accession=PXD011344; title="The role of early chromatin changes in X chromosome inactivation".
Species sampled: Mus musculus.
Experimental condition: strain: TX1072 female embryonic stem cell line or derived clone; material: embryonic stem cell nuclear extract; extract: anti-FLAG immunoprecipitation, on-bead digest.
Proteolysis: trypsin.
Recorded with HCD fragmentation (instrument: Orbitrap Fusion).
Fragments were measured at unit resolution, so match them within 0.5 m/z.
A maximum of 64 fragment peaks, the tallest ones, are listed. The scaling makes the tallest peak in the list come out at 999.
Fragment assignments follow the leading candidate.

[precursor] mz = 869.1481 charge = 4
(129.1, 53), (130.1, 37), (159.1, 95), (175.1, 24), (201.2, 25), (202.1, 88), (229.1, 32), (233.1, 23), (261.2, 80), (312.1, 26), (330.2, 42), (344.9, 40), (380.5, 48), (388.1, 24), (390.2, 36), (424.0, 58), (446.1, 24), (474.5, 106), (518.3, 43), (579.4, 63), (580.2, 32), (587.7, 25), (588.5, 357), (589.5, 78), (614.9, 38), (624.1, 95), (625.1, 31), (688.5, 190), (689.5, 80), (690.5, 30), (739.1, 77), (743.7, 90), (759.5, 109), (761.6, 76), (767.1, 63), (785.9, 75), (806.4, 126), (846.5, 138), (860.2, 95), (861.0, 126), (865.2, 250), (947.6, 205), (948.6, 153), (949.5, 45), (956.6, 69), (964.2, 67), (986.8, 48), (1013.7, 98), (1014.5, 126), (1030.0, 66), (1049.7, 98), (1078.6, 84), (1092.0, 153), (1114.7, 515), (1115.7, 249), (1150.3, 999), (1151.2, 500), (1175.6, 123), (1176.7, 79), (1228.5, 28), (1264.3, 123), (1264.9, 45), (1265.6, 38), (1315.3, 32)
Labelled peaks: {"261.2": "y3", "390.2": "y4", "518.3": "y5", "688.5": "y7", "344.9": "y7^2", "759.5": "y8", "380.5": "y8^2", "846.5": "y9", "424.0": "y9^2", "947.6": "y10", "474.5": "y10^2", "1078.6": "y11", "1175.6": "y12", "588.5": "y12^2", "624.1": "y13^2", "860.2": "y17^2", "202.1": "b2", "388.1": "b3", "964.2": "b16^2", "1114.7": "b18^2", "743.7": "b18^3", "1150.3": "b19^2", "1264.3": "b21^2", "129.1": "y1-18", "159.1": "imm W", "689.5": "y7 13C", "948.6": "y10 13C", "1176.7": "y12 13C"}
Likeliest peptide: SNWEDDEQDRQRVPGNWDAPMTSAGLKEGGK
P(correct): 99%
PTMs: none; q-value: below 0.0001; Protein match: DnaJ homolog subfamily B member 6 (Dnajb6, O54946); Protein positions: 315-345; Taxon: Mus musculus; Observed mass: 3472.563 Da